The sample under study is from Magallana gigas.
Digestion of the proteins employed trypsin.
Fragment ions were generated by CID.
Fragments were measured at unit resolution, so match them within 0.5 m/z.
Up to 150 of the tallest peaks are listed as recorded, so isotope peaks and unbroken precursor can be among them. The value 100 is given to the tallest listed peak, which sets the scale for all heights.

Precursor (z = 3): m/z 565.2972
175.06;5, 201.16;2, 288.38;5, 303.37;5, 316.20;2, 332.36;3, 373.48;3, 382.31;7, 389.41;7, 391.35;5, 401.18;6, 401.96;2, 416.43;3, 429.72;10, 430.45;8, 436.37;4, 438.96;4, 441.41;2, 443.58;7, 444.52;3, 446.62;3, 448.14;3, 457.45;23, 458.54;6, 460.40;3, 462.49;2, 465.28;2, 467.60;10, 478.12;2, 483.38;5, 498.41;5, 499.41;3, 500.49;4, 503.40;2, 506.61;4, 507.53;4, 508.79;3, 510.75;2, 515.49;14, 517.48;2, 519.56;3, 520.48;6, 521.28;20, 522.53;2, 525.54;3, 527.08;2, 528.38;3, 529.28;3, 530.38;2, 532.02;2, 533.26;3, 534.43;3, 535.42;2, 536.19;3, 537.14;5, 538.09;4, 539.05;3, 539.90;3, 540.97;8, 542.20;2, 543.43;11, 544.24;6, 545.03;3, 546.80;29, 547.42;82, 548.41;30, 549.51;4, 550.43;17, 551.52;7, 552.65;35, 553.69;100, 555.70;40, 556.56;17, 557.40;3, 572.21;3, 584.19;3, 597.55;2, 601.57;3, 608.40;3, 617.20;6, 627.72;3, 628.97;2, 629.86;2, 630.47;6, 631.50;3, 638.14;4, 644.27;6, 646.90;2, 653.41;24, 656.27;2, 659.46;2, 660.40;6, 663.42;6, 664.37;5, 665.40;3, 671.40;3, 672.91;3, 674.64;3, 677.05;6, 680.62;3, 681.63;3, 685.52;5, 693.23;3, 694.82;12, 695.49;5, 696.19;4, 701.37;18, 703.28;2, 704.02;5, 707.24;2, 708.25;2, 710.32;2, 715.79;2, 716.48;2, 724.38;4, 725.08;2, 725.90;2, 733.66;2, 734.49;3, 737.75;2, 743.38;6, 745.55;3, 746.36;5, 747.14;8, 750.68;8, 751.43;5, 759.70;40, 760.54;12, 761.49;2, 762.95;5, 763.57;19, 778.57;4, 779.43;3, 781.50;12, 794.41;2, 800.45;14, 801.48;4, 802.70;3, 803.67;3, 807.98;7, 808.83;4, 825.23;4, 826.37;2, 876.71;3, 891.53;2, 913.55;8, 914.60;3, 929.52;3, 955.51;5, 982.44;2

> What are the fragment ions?
552.65 is y4+; 653.41 is y5+ or b12++; 457.45 is b9++; 521.28 is b10++; 763.57 is y6-H2O+; 800.45 is b8+; 694.82 is b13-H2O++; 781.50 is y6+; 467.60 is y8-H2O++; 913.55 is b9+; 389.41 is y3+; 743.38 is b7+; 801.48 is b8+ iso1; 914.60 is b9+ iso1

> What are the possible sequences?
DLKSDPSGLQTYTLR
Probability correct: 0.98
Other possibilities: none

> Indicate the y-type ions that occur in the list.
y3, y4 and y6.

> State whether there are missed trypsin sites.
1, namely after K3.

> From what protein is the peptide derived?
Protocadherin Fat 4 (CGI_10011029, K1QB61), residues 3697 to 3711; it is shared, with other genes numbering 1.

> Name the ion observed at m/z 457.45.
The ion observed at m/z 457.45 is b9++. It represents the first 9 residues (DLKSDPSGL), charge 2+.